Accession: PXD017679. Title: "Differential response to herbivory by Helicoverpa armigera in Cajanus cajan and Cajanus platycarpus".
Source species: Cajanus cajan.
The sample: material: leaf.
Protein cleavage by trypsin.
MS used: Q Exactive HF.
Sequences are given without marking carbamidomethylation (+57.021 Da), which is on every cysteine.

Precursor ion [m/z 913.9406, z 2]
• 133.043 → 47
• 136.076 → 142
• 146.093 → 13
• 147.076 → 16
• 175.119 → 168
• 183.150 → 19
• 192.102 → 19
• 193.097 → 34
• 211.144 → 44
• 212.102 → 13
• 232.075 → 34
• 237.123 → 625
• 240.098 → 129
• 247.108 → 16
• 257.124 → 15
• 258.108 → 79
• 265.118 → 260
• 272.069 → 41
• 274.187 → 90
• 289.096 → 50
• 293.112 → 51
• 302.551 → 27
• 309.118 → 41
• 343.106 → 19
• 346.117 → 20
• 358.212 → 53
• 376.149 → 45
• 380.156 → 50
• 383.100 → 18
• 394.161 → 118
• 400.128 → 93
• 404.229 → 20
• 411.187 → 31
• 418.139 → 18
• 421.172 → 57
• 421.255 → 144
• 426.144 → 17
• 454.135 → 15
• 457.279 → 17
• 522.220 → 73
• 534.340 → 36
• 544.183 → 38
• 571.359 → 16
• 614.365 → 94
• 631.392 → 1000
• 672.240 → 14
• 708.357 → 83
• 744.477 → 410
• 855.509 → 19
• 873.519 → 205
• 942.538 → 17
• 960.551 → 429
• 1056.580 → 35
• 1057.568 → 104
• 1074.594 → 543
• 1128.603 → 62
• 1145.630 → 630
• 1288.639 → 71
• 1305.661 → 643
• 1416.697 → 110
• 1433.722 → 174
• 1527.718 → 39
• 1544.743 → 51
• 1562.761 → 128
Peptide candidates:
* TYEQCANSELPLFVR | 99%
Modifications: only the fixed ones
Calculated monoisotopic mass: 1825.8669 Da
Explained intensity: 94%
Bond coverage: 13 of 14
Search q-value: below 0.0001
Organism: Cajanus cajan
Residues the ladder does not order: T1-Y2
Assignments: [(631.392, "y5"), (1305.661, "y11"), (1145.630, "y10"), (237.123, "a2"), (1074.594, "y9"), (960.551, "y8"), (744.477, "y6"), (265.118, "b2"), (873.519, "y7"), (1433.722, "y12"), (175.119, "y1"), (421.255, "y3"), (136.076, "imm Y"), (240.098, "int EQ-H2O"), (1562.761, "y13"), (394.161, "b3"), (1416.697, "y12-NH3"), (1057.568, "y9-NH3"), (614.365, "y5-NH3"), (400.128, "int EQC-H2O"), (274.187, "y2"), (708.357, "y12-H2O++"), (258.108, "int EQ"), (522.220, "b4"), (1288.639, "y11-NH3"), (1128.603, "y10-NH3"), (421.172, "int YEQ"), (358.212, "int PLF"), (293.112, "int YE"), (1544.743, "y13-H2O"), (289.096, "int QC"), (133.043, "imm C(cam)"), (376.149, "b3-H2O"), (211.144, "int LP"), (534.340, "y4"), (1056.580, "y9-H2O"), (232.075, "int CA"), (346.117, "int CAN"), (404.229, "y3-NH3"), (183.150, "int LP-CO"), (855.509, "y7-H2O"), (418.139, "int EQC"), (457.279, "int PLFV"), (942.538, "y8-H2O"), (247.108, "b2-H2O")]